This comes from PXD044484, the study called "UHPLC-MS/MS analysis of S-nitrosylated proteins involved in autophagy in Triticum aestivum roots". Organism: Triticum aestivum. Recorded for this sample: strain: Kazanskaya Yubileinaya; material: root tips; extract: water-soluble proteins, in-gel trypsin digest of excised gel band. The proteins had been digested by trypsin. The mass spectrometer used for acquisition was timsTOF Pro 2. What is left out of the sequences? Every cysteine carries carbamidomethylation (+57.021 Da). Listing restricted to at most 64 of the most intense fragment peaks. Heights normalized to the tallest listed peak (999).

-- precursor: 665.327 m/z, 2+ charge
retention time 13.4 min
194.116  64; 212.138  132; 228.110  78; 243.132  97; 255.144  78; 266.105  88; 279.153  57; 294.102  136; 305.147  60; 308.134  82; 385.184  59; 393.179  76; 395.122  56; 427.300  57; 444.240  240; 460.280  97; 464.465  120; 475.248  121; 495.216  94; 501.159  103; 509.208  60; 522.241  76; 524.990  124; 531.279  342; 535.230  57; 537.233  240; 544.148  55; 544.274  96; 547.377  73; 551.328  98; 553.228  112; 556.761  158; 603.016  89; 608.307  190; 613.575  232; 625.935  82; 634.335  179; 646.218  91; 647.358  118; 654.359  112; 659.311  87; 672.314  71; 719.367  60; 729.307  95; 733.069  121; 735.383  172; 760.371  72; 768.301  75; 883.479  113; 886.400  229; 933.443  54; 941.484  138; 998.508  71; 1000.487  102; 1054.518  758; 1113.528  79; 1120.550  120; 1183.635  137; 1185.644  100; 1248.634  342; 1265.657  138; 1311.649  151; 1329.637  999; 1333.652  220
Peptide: M[Oxidation]KGGFYVSPEAK
ID confidence: 0.90
Monoisotopic mass: 1328.6435 Da
Explained intensity: 23%
Cleavages seen: 4 of 11
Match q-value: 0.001
Fragment matches: 444.240 [y4]; 531.279 [y5]; 1054.518 [y10]; 886.400 [b8]; 556.761 [b10^2]; 212.138 [b2-64]; 735.383 [b7-64]